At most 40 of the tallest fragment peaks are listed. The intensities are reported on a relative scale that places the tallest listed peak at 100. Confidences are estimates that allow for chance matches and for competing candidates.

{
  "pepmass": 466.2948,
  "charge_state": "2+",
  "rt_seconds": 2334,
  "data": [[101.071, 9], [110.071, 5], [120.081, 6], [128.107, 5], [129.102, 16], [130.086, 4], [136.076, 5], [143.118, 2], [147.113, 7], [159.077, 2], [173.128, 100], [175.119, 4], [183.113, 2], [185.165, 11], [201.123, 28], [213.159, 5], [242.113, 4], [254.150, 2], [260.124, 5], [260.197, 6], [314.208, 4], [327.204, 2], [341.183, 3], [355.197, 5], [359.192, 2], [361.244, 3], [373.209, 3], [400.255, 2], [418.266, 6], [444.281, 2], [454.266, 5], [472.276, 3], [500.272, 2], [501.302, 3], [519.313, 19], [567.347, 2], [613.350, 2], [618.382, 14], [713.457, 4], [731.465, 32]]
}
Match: TVLVTGTIK
Probability: 0.99
Modifications: none | Elemental formula: C42H78N10O13 | Calculated monoisotopic mass: 930.5750 Da | Error: +0.1 ppm | Matched intensity: 82% | Backbone bonds with an ion: 7 of 8 | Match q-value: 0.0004 | From protein: Superoxide dismutase [Cu-Zn] (SOD1, P04178) | Position in protein: 28-36 | Taxon: Sus scrofa | Observed mass: 930.575 Da | Residues the ladder does not order: T1-V2
Identified fragments: 147.11 is y1 +K, 260.20 is y2 +I, 361.24 is y3 +T, 418.27 is y4 +G, 519.31 is y5 +T, 618.38 is y6 +V, 731.47 is y7 +L, 201.12 is b2 +TV, 314.21 is b3 +L, 129.10 is y1-H2O, 130.09 is y1-NH3, 400.26 is y4-H2O, 501.30 is y5-H2O, 713.46 is y7-H2O, 183.11 is b2-H2O, 173.13 is a2, 159.08 is int(TG), 185.17 is int(VL-CO), 213.16 is int(VL), 242.11 is int(TGT-H2O), 260.12 is int(TGT), 359.19 is int(VTGT), 373.21 is int(TGTI)

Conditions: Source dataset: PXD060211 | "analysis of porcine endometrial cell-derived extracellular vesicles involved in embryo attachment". The sample is from Sus scrofa domesticus. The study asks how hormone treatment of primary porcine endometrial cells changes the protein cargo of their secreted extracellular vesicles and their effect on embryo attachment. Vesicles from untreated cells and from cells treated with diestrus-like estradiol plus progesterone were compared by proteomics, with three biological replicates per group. Sample conditions: strain: primary endometrial cells; material: extracellular vesicles from cell culture medium; medium: DMEM without fetal bovine serum. The digest was prepared with trypsin. MS instrument: Q Exactive.